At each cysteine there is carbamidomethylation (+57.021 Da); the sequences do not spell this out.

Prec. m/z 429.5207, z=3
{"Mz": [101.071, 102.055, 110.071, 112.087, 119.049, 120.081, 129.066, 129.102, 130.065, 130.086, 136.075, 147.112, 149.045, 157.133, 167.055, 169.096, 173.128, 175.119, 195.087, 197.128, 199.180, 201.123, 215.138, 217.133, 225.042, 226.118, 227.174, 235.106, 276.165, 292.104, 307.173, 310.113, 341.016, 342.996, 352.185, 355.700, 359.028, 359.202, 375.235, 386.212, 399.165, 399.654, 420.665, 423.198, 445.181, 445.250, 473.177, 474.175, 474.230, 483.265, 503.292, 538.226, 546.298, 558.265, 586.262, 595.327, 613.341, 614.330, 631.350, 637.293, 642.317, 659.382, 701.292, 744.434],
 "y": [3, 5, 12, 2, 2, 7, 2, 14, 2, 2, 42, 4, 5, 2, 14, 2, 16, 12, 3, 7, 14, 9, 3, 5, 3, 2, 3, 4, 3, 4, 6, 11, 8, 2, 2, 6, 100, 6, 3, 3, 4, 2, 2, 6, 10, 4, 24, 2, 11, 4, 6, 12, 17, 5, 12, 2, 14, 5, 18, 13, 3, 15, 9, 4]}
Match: HGDYLYDM(+15.99)TR [firm, 99%]
Monoisotopic mass: 1285.5397 Da; Mass error: +0.4 ppm; Intensity explained: 35%; Backbone bonds with an ion: 8 of 9; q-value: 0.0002; Species: Marchantia polymorpha; Measured neutral mass: 1285.540 Da; Residues the ladder does not order: H1-G2
Fragment ions: imm. H (110.071), imm. R-NH3 (112.087), imm. Y (136.075), y1 (175.119), b2 (195.087), y2 (276.165), b3-H2O (292.104), b3 (310.113), y3-CH4SO (359.202), y3 (423.198), a4 (445.181), b4 (473.177), y4-CH4SO (474.230), y4 (538.226), a5 (558.265), b5 (586.262), y5-CH4SO (637.293), y5 (701.292)

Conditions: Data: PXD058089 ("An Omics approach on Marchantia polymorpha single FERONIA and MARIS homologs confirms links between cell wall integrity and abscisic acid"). The material is from Marchantia polymorpha. The sample: run type: fraction series; material: thallus with rhizoids; pooled conditions: Tak-1, Tak-2, Mpfer-1, Mpmri-1; extract: strong cation exchange fractionation; fraction: SCX fraction 8. Digested with trypsin. Instrument: Q Exactive Plus (fragmentation by HCD).